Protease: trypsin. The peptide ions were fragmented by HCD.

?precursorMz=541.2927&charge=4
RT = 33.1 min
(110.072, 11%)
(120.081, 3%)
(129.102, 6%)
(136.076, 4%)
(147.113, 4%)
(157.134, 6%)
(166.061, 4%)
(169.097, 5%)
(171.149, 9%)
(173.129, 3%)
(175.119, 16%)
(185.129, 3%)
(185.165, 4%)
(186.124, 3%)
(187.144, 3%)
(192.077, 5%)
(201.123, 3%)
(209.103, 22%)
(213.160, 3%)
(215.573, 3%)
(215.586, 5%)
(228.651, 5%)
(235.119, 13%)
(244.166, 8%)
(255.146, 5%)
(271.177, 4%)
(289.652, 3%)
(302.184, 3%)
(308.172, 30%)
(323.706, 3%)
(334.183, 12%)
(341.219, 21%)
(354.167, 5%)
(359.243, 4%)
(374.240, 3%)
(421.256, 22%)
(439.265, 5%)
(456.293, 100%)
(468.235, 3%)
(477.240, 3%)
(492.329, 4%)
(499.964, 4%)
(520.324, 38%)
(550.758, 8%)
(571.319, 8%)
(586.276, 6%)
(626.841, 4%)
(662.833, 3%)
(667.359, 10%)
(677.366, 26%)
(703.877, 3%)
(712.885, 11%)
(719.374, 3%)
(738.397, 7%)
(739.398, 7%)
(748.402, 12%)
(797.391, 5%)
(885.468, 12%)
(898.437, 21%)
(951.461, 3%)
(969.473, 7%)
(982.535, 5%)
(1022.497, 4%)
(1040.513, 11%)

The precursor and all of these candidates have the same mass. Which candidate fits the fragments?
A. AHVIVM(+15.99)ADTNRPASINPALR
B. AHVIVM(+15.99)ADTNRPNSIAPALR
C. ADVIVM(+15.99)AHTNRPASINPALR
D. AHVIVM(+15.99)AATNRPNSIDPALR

Option: D; peptide: AHVIVM(+15.99)AATNRPNSIDPALR.

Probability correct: 0.99
Peak assignments: y(4) 456.293 | b(5) 520.324 | b(3) 308.172 | y(12)(2+) 677.366 | b(4) 421.256 | b(2) 209.103 | y(1) 175.119 | y(14)(2+) 748.402 | b(6)(2+) 334.183 | y(13)(2+) 712.885 | immonium H 110.072 | b(6) 667.359 | y(5) 571.319 | y(14)-H2O(2+) 739.398 | b(7) 738.397 | AL-CO internal 157.134 | y(4)(2+) 228.651 | y(9) 982.535 | y(4)-NH3 439.265 | PA internal 169.097 | y(11)(2+) 626.841 | a(5) 492.329 | VI-CO internal 185.165 | y(3) 359.243 | y(2)-NH3 271.177 | AL internal 185.129 | SI internal 201.123 | VI internal 213.160 | y(13)-H2O(2+) 703.877 | SI-CO internal 173.129